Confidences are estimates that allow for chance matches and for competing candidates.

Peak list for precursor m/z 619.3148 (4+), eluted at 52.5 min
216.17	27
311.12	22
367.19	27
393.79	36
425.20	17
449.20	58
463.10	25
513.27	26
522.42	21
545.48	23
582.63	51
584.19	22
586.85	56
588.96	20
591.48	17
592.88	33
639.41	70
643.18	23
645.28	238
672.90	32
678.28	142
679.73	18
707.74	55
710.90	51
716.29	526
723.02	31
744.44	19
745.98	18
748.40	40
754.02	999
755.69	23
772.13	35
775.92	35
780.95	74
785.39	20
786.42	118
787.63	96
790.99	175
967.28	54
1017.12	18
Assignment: NTLNVSGTKDSNAEEQPAKLTKE, 0.99
Molecular formula: C102H172N30O41
Calculated monoisotopic mass: 2473.2296 Da
Precursor mass error: +0.2 ppm
Organism: Schizosaccharomyces pombe
Order not fixed by the main ion series: N1-T2, L3-N4, S6-D10, S11-A13, E15-Q16, P17-E23
Peak assignments:
y_21+++: 754.02
b_14++ or y_20+++: 716.29
y_18+++: 645.28
y_19+++: 678.28
y_7+: 786.42
y_10++: 586.85
y_18++: 967.28
y_7++: 393.79
y_13++: 723.02
b_2+: 216.17
y_9++: 522.42

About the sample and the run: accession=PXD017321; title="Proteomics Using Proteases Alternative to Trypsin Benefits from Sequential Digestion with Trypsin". The sample material stems from Schizosaccharomyces pombe OY26. Conditions of this sample: strain: oy26; material: whole cell lysate; extract: in-gel digest with GluC. Digestion: Glu-C. These are CID spectra acquired on LTQ Orbitrap Elite. Fragment m/z values are accurate only to about 0.5.